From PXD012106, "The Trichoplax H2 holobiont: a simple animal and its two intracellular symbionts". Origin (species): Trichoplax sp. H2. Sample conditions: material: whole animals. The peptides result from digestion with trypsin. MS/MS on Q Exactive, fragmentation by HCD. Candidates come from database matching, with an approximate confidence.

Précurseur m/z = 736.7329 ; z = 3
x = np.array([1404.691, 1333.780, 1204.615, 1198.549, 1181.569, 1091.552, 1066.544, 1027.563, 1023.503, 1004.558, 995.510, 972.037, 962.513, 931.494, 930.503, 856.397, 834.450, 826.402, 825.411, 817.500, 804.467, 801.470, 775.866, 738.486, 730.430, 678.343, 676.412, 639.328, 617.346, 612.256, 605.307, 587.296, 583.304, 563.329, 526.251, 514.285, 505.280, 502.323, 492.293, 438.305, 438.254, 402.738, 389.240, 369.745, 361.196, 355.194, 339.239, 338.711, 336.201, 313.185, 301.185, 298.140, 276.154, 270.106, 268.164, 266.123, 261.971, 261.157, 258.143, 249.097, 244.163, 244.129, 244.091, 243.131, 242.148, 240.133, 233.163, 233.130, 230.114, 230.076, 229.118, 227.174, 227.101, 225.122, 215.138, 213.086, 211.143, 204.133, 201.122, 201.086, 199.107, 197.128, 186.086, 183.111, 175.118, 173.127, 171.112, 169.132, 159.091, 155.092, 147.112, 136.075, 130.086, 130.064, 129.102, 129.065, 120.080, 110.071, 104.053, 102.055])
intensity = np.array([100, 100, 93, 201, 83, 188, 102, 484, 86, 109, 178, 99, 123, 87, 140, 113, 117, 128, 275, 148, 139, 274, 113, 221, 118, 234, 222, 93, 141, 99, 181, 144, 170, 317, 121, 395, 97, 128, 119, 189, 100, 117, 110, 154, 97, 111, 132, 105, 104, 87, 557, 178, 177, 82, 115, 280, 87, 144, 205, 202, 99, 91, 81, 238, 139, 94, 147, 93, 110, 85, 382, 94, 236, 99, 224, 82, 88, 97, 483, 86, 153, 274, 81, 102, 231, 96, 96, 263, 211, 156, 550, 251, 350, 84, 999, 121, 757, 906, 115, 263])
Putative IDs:
1) HQLLALQAELEQTKSELEK (confident)
Theoretical neutral mass: 2207.1798 Da
Mass error: -1.3 ppm
Matched intensity: 36%
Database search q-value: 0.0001
Protein: Leucine zipper transcription factor-like protein 1 (TRIADDRAFT_53552, B3RPI2)
Observed mass: 2207.177 Da
Ions assigned: 102.055 = Imm-E | 110.071 = Imm-H | 129.102 = y1-H2O | 130.086 = y1-NH3 | 147.112 = y1 | 249.097 = b2-NH3 | 258.143 = y2-H2O | 266.123 = b2 | 276.154 = y2 | 313.185 = int ALQ | 338.711 = b6^2 | 361.196 = b3-H2O | 389.240 = y3 | 402.738 = b7^2 | 438.254 = b8^2 | 492.293 = b4 | 563.329 = b5 | 587.296 = y5-H2O | 605.307 = y5 | 676.412 = b6 | 804.467 = b7 | 834.450 = y7 | 962.513 = y8 | 972.037 = y17^2 | 1004.558 = b9 | 1027.563 = y18-NH3^2 | 1091.552 = y9
Probably mixed in: KDFSTVFLGANPEAIDLLEK, 3+, precursor 736.39. Ions: 244.129 = b2 | 502.323 = y4 | 617.346 = y5 | 678.343 = b6 | 730.430 = y6 | 801.470 = y7 | 825.411 = b7 | 995.510 = b9